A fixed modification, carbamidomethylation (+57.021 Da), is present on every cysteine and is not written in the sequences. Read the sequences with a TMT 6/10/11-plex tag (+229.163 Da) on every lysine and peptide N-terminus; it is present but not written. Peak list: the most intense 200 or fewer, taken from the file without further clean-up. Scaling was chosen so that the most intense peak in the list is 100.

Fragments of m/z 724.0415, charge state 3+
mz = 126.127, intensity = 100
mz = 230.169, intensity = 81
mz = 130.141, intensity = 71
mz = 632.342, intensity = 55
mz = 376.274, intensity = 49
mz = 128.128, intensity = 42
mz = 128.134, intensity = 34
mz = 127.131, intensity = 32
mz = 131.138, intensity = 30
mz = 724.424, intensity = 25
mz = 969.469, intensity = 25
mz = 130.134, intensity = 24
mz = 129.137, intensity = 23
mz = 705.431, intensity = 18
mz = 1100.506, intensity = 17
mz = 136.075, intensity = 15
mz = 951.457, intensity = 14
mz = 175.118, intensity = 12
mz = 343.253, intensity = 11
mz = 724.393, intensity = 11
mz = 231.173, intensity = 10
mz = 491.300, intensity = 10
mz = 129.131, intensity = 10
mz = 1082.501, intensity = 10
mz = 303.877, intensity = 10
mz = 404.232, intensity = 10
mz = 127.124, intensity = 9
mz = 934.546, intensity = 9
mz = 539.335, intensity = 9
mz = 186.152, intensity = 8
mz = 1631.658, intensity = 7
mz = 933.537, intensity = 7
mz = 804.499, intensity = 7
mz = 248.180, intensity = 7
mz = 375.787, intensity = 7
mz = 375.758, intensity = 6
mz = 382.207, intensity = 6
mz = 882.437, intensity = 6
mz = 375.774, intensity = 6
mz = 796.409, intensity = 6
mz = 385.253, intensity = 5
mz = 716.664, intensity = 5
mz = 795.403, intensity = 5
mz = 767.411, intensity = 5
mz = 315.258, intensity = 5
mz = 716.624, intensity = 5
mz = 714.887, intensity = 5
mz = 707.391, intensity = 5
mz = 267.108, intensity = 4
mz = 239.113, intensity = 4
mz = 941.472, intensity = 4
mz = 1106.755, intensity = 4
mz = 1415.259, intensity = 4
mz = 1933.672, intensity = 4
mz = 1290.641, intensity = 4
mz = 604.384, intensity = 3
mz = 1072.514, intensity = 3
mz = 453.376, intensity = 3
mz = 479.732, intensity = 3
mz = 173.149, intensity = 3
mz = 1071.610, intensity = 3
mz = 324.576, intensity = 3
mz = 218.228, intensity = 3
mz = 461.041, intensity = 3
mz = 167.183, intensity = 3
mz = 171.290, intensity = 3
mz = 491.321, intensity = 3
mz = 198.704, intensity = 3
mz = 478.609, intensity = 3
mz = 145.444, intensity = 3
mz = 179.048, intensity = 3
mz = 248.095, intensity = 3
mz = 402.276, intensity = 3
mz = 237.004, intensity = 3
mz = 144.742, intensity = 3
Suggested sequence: SAIDYSSM[Oxidation]HEVTLDK (99%)
Modifications: oxidation on M8 | Elemental formula: C88[13C]8H154N20[15N]2O32S | Calculated mass: 2169.1029 Da | Share of listed intensity explained: 62% | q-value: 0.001 | Precursor neutral mass: 2169.103 Da | Order not fixed by the main ion series: S1-M8
Annotated peaks:
ion	m/z
tag reporter	126.127
tag reporter	127.124
tag reporter	127.131
tag reporter	128.128
tag reporter	128.134
tag reporter	129.131
tag reporter	129.137
tag reporter	130.134
tag reporter	130.141
tag reporter	131.138
Imm-Y	136.075
tag ion	230.169
tag ion M+1	231.173
y1	376.274
y2	491.300
y3	604.384
y4	705.431
y5	804.499
y6	933.537
a8	1072.514
b8-H2O	1082.501
b8	1100.506

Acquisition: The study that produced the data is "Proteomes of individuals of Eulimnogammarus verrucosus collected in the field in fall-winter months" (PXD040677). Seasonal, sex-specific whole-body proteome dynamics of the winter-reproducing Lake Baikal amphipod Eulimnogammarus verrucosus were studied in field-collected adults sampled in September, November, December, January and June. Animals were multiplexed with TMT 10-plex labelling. Conditions of this sample: organism: Eulimnogammarus verrucosus; material: whole body; setting: lake littoral, field collected. Digestion was done with trypsin. Which instrument? Q Exactive HF. These are deconvoluted peaks, so an ion of higher charge, the precursor included, can appear at its 1+ m/z.